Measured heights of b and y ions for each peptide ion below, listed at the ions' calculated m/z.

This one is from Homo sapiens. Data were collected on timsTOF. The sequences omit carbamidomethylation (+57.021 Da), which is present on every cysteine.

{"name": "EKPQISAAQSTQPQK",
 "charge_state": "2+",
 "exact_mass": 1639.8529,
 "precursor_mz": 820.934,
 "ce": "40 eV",
 "mz": [372.22,483.26,596.34,688.36,816.42,825.45,887.46,958.50,1040.54,1045.53,1269.64,1383.72],
 "i": [620,999,854,483,338,443,548,628,411,314,201,314],
 "annotation": ["y3","b4","b5","y6","y7","b8","y8","y9","b10","y10","b12","y13"]}

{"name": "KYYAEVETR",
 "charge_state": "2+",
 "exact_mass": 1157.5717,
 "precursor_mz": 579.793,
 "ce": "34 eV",
 "mz": [276.17,455.23,504.28,633.32,655.31,704.36,867.42,984.47,1030.48],
 "i": [571,655,285,646,722,999,562,302,470],
 "annotation": ["y2","b3","y4","y5","b5","y6","y7","b8","y8"]}

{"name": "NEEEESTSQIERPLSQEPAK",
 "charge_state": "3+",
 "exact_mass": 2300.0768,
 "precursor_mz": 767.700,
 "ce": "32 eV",
 "mz": [315.20,373.14,502.18,577.81,631.22,659.34,698.38,718.25,741.90,792.42,835.94,900.46,964.98,1029.50,1154.62],
 "i": [621,342,657,909,414,540,855,738,999,810,963,351,675,369,252],
 "annotation": ["y3","b3","b4","y10 2+","b5","y6","y12 2+","b6","y13 2+","y14 2+","y15 2+","y16 2+","y17 2+","y18 2+","y10"]}

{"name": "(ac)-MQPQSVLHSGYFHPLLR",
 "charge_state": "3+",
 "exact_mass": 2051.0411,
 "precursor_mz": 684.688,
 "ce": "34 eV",
 "mz": [302.12,482.24,498.34,613.83,635.40,670.37,763.42,782.47,827.45,875.97,939.47,940.00,963.47,1002.55,1089.58,1226.64],
 "i": [394,497,611,234,285,599,462,348,382,999,285,525,342,154,114,234],
 "annotation": ["b2","b8 2+","y4","y10 2+","y5","y11 2+","y13 2+","y6","y14 2+","y15 2+","b16 2+","y16 2+","b8","y8","y9","y10"]}

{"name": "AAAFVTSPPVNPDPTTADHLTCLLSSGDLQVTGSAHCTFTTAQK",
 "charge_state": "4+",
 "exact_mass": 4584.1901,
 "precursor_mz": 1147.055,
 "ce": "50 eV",
 "mz": [361.19,460.26,548.30,561.30,648.34,796.42,875.43,1308.60,1361.16],
 "i": [470,696,664,329,999,290,470,625,174],
 "annotation": ["b4","b5","y5","b6","b7","y7","y16 2+","y12","b27 2+"]}

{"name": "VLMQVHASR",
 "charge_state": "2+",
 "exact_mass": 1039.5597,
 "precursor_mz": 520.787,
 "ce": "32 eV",
 "mz": [262.15,333.19,470.25,569.32,571.33,697.37,828.41],
 "i": [682,524,851,821,999,554,841],
 "annotation": ["y2","y3","y4","y5","b5","y6","y7"]}

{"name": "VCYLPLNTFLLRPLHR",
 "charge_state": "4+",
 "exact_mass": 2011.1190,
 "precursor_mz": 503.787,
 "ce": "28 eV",
 "mz": [423.17,452.80,522.31,526.33,536.25,576.85,633.88,746.39],
 "i": [400,503,258,541,503,999,606,135],
 "annotation": ["b3","y7 2+","y4","y8 2+","b4","y9 2+","y10 2+","b6"]}

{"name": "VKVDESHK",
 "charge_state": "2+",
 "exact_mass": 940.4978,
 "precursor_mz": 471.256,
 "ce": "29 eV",
 "mz": [327.24,615.27,658.34,714.34,842.44],
 "i": [316,999,833,866,999],
 "annotation": ["b3","y5","b6","y6","y7"]}

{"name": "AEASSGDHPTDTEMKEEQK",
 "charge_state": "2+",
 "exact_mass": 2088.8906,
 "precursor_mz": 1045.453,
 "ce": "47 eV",
 "mz": [272.12,275.17,359.16,404.21,446.19,533.26,618.24,661.35,755.30,792.39,921.43,953.40,1022.48,1068.42,1137.51,1238.56,1298.51,1335.61,1429.55,1472.67],
 "i": [218,363,424,709,296,530,474,653,999,497,173,374,329,257,346,162,240,246,134,50],
 "annotation": ["b3","y2","b4","y3","b5","y4","b7","y5","b8","y6","y7","b10","y8","b11","y9","y10","b13","y11","b14","y12"]}

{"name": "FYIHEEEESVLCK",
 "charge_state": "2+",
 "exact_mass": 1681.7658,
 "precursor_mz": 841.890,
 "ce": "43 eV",
 "mz": [307.14,420.23,519.30,561.28,606.33,690.32,735.37,819.37,864.41,948.41,993.46,1077.45,1122.50,1164.48,1259.56],
 "i": [999,561,699,438,507,507,146,845,400,292,438,553,745,423,722],
 "annotation": ["y2","y3","y4","b4","y5","b5","y6","b6","y7","b7","y8","b8","y9","b9","y10"]}